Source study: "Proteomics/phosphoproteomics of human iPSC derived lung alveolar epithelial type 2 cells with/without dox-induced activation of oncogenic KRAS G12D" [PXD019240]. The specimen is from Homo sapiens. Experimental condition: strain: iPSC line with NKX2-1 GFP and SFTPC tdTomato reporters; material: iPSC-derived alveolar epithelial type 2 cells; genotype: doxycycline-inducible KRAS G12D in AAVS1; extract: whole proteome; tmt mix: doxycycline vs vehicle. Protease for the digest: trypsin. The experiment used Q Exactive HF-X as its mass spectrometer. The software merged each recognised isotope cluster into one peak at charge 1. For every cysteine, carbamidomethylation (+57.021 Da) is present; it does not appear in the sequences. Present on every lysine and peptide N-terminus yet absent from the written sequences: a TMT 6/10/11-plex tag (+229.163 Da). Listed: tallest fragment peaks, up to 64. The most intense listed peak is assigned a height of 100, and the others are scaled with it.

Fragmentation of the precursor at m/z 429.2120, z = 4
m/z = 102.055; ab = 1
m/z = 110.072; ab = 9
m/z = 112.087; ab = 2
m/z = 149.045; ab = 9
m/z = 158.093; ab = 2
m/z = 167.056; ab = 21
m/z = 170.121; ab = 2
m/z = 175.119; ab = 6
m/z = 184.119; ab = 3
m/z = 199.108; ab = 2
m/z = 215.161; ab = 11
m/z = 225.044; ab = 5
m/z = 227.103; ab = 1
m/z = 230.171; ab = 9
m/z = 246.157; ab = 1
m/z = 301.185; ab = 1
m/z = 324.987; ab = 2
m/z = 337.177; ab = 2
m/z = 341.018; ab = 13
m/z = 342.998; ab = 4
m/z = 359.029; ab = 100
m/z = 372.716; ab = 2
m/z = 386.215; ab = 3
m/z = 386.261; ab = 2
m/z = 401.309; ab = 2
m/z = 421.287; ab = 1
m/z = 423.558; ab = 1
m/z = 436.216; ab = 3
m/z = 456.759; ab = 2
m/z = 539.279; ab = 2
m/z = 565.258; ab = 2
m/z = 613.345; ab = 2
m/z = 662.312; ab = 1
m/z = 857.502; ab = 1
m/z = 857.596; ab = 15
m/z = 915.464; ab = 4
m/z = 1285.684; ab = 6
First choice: HGDGYRHPESSSR, probability 90%
Calculated monoisotopic mass: 1712.8182 Da; Mass error: +0.4 ppm; Explained intensity: 17%; Backbone bonds with an ion: 7 of 12; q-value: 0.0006; Measured neutral mass: 1712.819 Da
Identified fragments: 102.055 is imm. E, 110.072 is imm. H, 112.087 is imm. R-NH3, 158.093 is y1-NH3, 175.119 is y1, 184.119 is b1++, 230.171 is cleaved tag, 436.216 is y4, 539.279 is b3, 565.258 is y5, 662.312 is y6, 915.464 is b6